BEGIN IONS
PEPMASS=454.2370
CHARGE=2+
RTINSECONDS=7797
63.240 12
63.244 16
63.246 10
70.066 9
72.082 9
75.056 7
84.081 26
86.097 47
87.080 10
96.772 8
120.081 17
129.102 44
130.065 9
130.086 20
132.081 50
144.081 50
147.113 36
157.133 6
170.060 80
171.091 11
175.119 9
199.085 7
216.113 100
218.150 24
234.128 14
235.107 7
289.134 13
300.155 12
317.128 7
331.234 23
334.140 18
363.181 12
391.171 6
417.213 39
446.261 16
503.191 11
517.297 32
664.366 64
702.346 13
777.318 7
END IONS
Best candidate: (cam)-WFADLAK
Chance of being right: 90%
Could also be: -
Modifications: carbamidomethylation on the N-terminus
Calculated monoisotopic mass: 906.4600 Da
Precursor error: -0.6 ppm
Matched intensity: 54%
Fragment matches:
ion	m/z
K-NH3 immonium	84.081
L/I immonium	86.097
F immonium	120.081
y1-H2O	129.102
y1-NH3	130.086
y1	147.113
a1	216.113
y2	218.150
int. ADL	300.155
y3	331.234
int. FAD	334.140
a2	363.181
y4	446.261
y5	517.297
y6	664.366

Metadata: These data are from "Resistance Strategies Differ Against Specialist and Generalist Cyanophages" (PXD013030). Conditions of this sample: organism: Synechococcus; treatment: cyanophage infection. The peptides come from proteins digested with trypsin. The peptide ions were fragmented by HCD; the mass spectrometer was Q Exactive.